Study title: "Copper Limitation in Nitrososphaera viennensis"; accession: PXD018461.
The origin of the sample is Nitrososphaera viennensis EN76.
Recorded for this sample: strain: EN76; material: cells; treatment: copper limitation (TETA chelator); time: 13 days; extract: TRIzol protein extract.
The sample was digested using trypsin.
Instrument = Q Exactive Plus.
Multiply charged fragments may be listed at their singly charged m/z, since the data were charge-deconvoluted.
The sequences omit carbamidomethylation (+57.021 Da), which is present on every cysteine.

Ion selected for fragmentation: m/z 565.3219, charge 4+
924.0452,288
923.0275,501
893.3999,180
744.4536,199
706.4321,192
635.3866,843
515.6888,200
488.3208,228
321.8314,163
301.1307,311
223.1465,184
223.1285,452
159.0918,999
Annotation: y4 at 488.3208, y5 at 635.3866, y6 at 706.4321, y13 2+ at 744.4536, y16 2+ at 923.0275, int GGW at 301.1307, imm(W) at 159.0918
Candidates, best first:
#1 IGGWIEDVRDIGKLAFVTIR, probability 90%
Modifications: none
Chemical formula: C104H168N28O28
Calculated monoisotopic mass: 2257.2583 Da
Error: +0.1 ppm
Intensity explained: 69%
Protein match: Aspartate--tRNA(Asp) ligase (aspS1, A0A060HLS2)